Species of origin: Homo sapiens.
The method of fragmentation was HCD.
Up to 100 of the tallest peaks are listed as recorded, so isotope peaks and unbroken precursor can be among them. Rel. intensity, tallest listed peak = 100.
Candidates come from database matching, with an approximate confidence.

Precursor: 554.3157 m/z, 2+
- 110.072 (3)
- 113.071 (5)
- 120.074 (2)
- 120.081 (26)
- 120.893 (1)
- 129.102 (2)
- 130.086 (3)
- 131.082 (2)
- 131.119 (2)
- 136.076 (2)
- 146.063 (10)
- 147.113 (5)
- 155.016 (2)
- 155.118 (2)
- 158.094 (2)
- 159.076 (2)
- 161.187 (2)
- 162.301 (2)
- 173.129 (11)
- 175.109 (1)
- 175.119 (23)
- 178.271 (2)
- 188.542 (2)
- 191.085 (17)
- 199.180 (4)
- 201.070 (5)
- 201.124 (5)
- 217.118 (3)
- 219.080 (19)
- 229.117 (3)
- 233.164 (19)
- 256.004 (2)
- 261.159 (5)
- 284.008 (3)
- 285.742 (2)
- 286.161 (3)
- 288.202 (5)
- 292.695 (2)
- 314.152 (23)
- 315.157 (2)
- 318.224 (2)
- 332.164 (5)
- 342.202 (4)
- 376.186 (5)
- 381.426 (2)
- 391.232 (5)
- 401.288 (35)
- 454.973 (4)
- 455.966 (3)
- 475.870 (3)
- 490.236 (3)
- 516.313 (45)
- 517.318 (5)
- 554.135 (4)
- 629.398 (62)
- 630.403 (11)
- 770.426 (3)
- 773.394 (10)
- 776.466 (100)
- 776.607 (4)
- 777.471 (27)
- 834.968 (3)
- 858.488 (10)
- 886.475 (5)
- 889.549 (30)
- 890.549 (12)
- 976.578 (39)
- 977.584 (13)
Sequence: MSIFLDILR
Probability correct: 0.99
Elemental formula: C51H86N12O13S; Calculated mass: 1106.6158 Da; Mass error: +0.9 ppm; Backbone bonds with an ion: 8 of 8; From protein: N-terminal EF-hand calcium-binding protein 1 (NECAB1, Q8N987); Protein positions: 28-36; Organism: Homo sapiens; Neutral mass: 1106.617 Da; Order not fixed by the main ion series: none
Fragment annotation:
mz,ion
120.08,imm. F
158.09,y1-NH3
173.13,internal-SI-CO
175.12,y1
191.09,a2
201.07,b2-H2O
201.12,internal-SI
219.08,b2
229.12,internal-LD
233.16,internal-IF-CO
261.16,internal-IF
288.20,y2
314.15,b3-H2O
315.16,b3-H2O iso1
332.16,b3
342.20,internal-LDI
376.19,internal-FLD
401.29,y3
516.31,y4
517.32,y4 iso1
629.40,y5
630.40,y5 iso1
776.47,y6
777.47,y6 iso1
889.55,y7
890.55,y7 iso1
976.58,y8
977.58,y8 iso1